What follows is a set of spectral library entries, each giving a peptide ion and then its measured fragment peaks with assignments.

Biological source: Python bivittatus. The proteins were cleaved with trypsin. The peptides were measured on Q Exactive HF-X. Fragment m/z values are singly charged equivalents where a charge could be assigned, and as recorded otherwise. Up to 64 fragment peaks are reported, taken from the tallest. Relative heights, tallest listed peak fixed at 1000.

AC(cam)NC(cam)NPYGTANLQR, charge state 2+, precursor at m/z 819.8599
mz=1019.527 int=1000 = y9
mz=759.411 int=295 = y7
mz=1133.570 int=206 = y10
mz=275.081 int=163 = C(cam)N internal
mz=232.075 int=159 = b2
mz=601.342 int=98 = y5
mz=175.119 int=98 = y1
mz=923.477 int=88
mz=702.389 int=86 = y6
mz=1294.604 int=84
mz=1408.647 int=75
mz=1001.514 int=74 = y9-H2O
mz=530.305 int=66 = y4
mz=346.118 int=63 = b3
mz=303.178 int=60 = y2
mz=922.474 int=58 = y8
mz=284.070 int=57
mz=363.144 int=54
mz=1003.505 int=44
mz=467.134 int=44
mz=506.148 int=44 = b4
mz=215.048 int=43
mz=1116.547 int=39 = y10-NH3
mz=416.262 int=38 = y3
mz=389.124 int=37 = NC(cam)N internal
mz=204.080 int=35 = a2
mz=344.102 int=35
mz=292.107 int=31
mz=258.054 int=31
mz=415.140 int=27
mz=233.128 int=27
mz=512.156 int=26
mz=603.164 int=25 = b5-NH3
mz=372.097 int=24
mz=558.143 int=23
mz=286.151 int=22 = y2-NH3
mz=435.112 int=22 = C(cam)NC(cam) internal
mz=247.086 int=20 = C(cam)N-CO internal
mz=484.161 int=20
mz=1099.517 int=20
mz=398.113 int=18
mz=115.087 int=17
mz=184.072 int=17
mz=230.059 int=16
mz=742.385 int=16 = y7-NH3
mz=513.279 int=16 = y4-NH3
mz=495.129 int=16
mz=396.097 int=15
mz=1391.618 int=15
mz=281.088 int=15
mz=604.275 int=15 = PYGTAN internal
mz=532.127 int=14
mz=141.066 int=14
mz=327.076 int=14
mz=529.182 int=13
mz=441.119 int=13
mz=460.162 int=12
mz=341.113 int=12
mz=1144.542 int=11
mz=587.245 int=11
mz=158.092 int=11 = y1-NH3
mz=193.061 int=11
mz=741.399 int=11 = y7-H2O
mz=399.235 int=11 = y3-NH3
Estimated probability: 0.99